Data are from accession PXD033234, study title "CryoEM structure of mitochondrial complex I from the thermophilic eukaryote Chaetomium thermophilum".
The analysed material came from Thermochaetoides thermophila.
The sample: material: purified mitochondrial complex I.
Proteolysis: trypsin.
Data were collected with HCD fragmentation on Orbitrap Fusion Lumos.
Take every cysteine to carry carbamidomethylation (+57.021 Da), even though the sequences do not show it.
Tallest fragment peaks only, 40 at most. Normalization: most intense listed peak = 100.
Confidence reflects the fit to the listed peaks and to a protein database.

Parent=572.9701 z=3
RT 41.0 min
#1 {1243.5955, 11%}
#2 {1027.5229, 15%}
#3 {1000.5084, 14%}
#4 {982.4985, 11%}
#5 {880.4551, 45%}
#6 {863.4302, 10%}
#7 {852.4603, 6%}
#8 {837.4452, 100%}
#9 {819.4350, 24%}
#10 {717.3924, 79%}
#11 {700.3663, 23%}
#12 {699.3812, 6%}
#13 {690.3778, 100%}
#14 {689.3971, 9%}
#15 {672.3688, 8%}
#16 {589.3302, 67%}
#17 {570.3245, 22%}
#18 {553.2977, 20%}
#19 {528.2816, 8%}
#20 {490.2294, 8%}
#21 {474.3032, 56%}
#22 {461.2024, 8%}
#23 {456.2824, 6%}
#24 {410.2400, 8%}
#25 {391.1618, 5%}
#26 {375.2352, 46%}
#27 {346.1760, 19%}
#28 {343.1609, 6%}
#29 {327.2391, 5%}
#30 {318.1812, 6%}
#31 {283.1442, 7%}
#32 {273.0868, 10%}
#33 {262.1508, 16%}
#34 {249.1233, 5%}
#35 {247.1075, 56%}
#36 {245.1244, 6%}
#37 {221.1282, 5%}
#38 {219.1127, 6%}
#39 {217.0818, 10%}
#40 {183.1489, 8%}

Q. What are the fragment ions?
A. internal TD = 217.0818; internal FT-CO = 221.1282; y2-NH3 = 245.1244; internal FT = 249.1233; y2 = 262.1508; b3 = 327.2391; internal VEN = 343.1609; y3 = 375.2352; internal ENF = 391.1618; b4 = 456.2824; y4 = 474.3032; internal VENF = 490.2294; b5-NH3 = 553.2977; b5 = 570.3245; y5 = 589.3302; y6-H2O = 672.3688; a6 = 689.3971; y6 = 690.3778; b6-H2O = 699.3812; b6-NH3 = 700.3663; b6 = 717.3924; y7-H2O = 819.4350; y7 = 837.4452; a7 = 852.4603; b7-NH3 = 863.4302; b7 = 880.4551; y8-H2O = 982.4985; y8 = 1000.5084; b8 = 1027.5229; b10 = 1243.5955

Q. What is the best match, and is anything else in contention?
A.
1. KVVENFYFTDVISR: confident, 99%

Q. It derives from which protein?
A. NADH-ubiquinone oxidoreductase 78 kDa subunit, mitochondrial (CTHT_0005960, G0RYA1, Chaetomium thermophilum), residues 698 to 711.

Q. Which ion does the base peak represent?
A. The m/z 690.3778 peak is y6, meaning the last 6 residues (TDVISR), charge 1+.

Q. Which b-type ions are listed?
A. b3, b4, b5, b6, b7, b8 and b10.